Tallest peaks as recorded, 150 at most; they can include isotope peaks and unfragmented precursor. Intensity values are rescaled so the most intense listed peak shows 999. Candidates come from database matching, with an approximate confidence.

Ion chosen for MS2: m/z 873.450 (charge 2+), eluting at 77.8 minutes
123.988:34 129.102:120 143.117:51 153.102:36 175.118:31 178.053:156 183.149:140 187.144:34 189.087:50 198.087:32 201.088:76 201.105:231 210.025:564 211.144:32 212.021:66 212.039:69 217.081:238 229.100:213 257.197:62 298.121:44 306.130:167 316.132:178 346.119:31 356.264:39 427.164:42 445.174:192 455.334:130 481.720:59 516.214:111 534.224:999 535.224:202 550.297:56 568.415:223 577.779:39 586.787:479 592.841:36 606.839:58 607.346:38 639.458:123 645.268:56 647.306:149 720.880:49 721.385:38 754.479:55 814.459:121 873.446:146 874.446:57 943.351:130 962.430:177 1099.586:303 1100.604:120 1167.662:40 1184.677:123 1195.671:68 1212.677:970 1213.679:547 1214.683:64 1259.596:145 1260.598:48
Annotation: 306.130 y(3); 534.224 y(5); 647.306 y(6); 257.197 b(2); 356.264 b(3); 455.334 b(4); 568.415 b(5); 639.458 b(6); 754.479 b(7); 1099.586 b(10); 550.297 b(10)++; 1212.677 b(11); 606.839 b(11)++; 720.880 b(13)++; 201.088 y(2)-H2O; 516.214 y(5)-H2O; 1184.677 a(11); 873.446 parent++; 183.149 internal-LP-CO; 189.087 internal-SE-CO; 201.105 internal-PM-CO; 211.144 internal-LP; 217.081 internal-SE; 229.100 internal-PM; 298.121 internal-PMS-H2O; 316.132 internal-PMS; 346.119 internal-C[+57.0215]GQ; 445.174 internal-PMSE; 535.224 y(5) iso1; 607.346 b(11)++ iso1; 721.385 b(13)++ iso1; 1213.679 b(11) iso1; 1214.683 b(11) iso2
Leading candidate: KKVVIADC[+57.0215]GQLPMSEA
Confidence in the match: confident
Formula: C74H128N20O24S2 | Monoisotopic mass: 1744.8852 Da | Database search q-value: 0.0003 | Taxon: Arabidopsis thaliana | Neutral mass: 1744.885 Da | Order taken from the database: C8-Q10, P12-M13, S14-A16

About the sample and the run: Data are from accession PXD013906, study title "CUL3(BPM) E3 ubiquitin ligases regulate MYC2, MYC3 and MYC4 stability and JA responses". Species: Arabidopsis thaliana. Recorded for this sample: material: seedlings; genotype: 35S:GFP-BPM6 overexpression; extract: co-immunoprecipitation. Protease used: trypsin. Analysis was carried out on Q Exactive.